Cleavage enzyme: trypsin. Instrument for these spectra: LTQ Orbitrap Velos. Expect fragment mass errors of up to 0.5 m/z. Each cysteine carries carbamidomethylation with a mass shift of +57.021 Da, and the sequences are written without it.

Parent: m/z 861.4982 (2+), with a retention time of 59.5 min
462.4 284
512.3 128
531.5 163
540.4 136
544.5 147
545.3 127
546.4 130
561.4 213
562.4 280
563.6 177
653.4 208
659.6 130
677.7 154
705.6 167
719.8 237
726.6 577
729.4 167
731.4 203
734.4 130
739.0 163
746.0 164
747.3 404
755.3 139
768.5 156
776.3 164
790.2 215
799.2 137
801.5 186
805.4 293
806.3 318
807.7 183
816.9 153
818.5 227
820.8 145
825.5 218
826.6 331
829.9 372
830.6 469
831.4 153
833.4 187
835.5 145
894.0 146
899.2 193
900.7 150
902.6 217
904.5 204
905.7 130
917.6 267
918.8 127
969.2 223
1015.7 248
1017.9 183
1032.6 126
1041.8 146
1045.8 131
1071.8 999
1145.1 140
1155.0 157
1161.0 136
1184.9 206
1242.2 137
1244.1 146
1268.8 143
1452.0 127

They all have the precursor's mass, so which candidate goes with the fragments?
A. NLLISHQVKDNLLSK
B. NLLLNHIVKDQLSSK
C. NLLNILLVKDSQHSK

NLLLNHIVKDQLSSK (B).

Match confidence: confident
Ions assigned: 540.4 -> a5, 562.4 -> y5, 801.5 -> b7-NH3, 805.4 -> y7, 818.5 -> b7, 904.5 -> y8, 905.7 -> y8 13C, 917.6 -> b8, 1045.8 -> b9, 1268.8 -> y11